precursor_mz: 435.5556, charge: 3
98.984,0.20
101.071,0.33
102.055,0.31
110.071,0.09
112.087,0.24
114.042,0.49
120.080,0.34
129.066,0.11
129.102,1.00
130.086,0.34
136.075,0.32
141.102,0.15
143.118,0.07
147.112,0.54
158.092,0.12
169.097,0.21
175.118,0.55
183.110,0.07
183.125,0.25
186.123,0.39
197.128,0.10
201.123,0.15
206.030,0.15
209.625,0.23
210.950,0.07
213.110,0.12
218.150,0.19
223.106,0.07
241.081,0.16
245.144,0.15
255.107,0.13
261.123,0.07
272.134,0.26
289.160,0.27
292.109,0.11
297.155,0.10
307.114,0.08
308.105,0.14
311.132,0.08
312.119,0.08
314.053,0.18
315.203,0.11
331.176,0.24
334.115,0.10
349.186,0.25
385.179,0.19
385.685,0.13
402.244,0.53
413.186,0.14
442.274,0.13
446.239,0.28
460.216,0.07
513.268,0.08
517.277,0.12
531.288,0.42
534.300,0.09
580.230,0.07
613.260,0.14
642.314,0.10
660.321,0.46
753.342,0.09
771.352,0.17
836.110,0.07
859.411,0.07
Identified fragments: 175.118 [y1+] | 289.160 [y2+] | 402.244 [y3+] | 531.288 [y4+] | 660.321 [y5+] | 859.411 [y7+] | 186.123 [b2+] | 349.186 [b3+] | 446.239 [b4+] | 517.277 [b5+] | 158.092 [y1-NH3+] | 272.134 [y2-NH3+] | 513.268 [y4-H2O+] | 642.314 [y5-H2O+] | 771.352 [y6-NH3+] | 169.097 [b2-NH3+] | 331.176 [b3-H2O+] | 297.155 [int PAQ] | 460.216 [int YPAQ] | 101.071 [Q immonium] | 102.055 [E immonium] | 112.087 [R-NH3 immonium] | 136.075 [Y immonium]
Best candidate: GKYPAQEEINR
Confidence in the match: 99%
Molecular formula: C56H89N17O19 | Theoretical neutral mass: 1303.6521 Da | Precursor error: -5.4 ppm | Matched intensity: 45% | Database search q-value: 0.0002 | Taxon: Nitrospira moscoviensis | Neutral mass: 1303.645 Da

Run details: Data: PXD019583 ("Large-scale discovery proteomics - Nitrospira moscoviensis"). Biological source: Nitrospira moscoviensis. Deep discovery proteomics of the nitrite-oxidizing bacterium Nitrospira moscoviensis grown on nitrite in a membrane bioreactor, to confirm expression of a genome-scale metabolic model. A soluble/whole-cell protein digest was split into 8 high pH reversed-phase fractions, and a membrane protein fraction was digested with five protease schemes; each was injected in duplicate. Sample conditions: run type: fraction series; strain: M-1; genome: NZ_CP011801.1; material: cells; medium: NOB mineral salts medium with nitrite; setting: membrane bioreactor, steady state; extract: soluble protein fraction, high pH reversed-phase fractionated; fraction: high pH fraction 2. The sample was digested using trypsin. The spectra were recorded on Q Exactive.